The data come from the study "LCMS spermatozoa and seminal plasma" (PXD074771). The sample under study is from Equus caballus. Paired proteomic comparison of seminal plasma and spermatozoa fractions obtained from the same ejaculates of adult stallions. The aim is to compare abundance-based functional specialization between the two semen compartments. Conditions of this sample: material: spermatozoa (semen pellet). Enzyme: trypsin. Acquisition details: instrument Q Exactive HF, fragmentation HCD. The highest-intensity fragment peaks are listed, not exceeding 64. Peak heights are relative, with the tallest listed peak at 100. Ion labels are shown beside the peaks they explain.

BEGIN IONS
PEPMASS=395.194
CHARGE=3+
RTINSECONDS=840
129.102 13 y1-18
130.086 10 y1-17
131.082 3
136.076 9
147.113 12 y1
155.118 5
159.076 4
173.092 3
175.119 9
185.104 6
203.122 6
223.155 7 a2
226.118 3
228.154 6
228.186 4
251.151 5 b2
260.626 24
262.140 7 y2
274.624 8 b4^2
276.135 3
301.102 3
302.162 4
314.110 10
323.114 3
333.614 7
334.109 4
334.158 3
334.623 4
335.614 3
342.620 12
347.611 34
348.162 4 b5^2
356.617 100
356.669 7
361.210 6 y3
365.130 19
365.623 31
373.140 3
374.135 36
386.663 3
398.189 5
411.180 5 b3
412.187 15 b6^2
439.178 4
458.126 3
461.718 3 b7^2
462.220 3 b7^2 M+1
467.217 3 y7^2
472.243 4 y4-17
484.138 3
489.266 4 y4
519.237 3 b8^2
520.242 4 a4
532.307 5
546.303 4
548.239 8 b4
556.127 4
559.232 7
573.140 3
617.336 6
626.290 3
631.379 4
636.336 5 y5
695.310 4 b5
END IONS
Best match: HIC[+57.0215]HFQVDK
Posterior probability: 0.99
Mods: carbamidomethylation on C3 | Molecular formula: C52H78N16O14S | Monoisotopic mass: 1182.5604 Da | Explained intensity: 24% | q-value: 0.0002 | Protein's organism: Equus caballus | Measured neutral mass: 1182.560 Da | Residues the ladder does not order: H1-I2